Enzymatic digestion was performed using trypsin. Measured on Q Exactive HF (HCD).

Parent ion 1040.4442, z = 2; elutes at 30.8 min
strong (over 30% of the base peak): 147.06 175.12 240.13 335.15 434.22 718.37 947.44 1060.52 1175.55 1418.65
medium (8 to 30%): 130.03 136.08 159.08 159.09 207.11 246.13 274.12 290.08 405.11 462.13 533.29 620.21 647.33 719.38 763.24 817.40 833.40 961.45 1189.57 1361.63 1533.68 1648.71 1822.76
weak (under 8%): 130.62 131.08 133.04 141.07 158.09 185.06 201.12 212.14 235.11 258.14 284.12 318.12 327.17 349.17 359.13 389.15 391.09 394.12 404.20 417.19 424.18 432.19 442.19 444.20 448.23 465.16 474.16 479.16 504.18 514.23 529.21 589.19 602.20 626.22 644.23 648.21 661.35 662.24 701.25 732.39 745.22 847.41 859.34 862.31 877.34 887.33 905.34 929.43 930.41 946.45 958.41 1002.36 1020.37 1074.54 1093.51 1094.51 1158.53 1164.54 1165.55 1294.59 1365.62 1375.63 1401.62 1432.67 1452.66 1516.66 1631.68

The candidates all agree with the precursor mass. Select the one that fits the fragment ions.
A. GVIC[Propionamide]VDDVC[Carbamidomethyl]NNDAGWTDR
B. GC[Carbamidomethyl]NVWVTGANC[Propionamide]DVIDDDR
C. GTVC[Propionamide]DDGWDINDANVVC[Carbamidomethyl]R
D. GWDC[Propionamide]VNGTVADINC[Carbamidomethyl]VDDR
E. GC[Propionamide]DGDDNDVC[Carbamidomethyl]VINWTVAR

Choice C, GTVC[Propionamide]DDGWDINDANVVC[Carbamidomethyl]R. Matched ions (b and y): 1 for A, 1 for B, 20 for C, 2 for D and 1 for E.

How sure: strong, 90%
Peak annotations: 131.08 -> a2; 133.04 -> immonium C(cam); 141.07 -> b2-H2O; 158.09 -> y1-NH3; 159.08 -> b2; 159.09 -> immonium W; 175.12 -> y1; 201.12 -> int. TV; 240.13 -> b3-H2O; 246.13 -> int. VC[Propionamide]-CO; 258.14 -> b3; 274.12 -> int. VC[Propionamide]; 290.08 -> int. C[Propionamide]D; 318.12 -> y2-NH3; 335.15 -> y2; 359.13 -> int. DGW; 389.15 -> int. VC[Propionamide]D; 404.20 -> a4; 405.11 -> int. C[Propionamide]DD; 417.19 -> y3-NH3; 432.19 -> b4; 434.22 -> y3; 462.13 -> int. C[Propionamide]DDG; 474.16 -> int. DDGW; 504.18 -> int. VC[Propionamide]DD; 529.21 -> b5-H2O; 533.29 -> y4; 644.23 -> b6-H2O; 647.33 -> y5; 718.37 -> y6; 833.40 -> y7; 887.33 -> b8-H2O; 905.34 -> b8; 929.43 -> y8-H2O; 930.41 -> y8-NH3; 947.44 -> y8; 1002.36 -> b9-H2O; 1020.37 -> b9; 1060.52 -> y9; 1158.53 -> y10-NH3; 1175.55 -> y10; 1361.63 -> y11; 1401.62 -> y12-NH3; 1418.65 -> y12; 1516.66 -> y13-NH3; 1533.68 -> y13; 1631.68 -> y14-NH3; 1648.71 -> y14; 1822.76 -> y15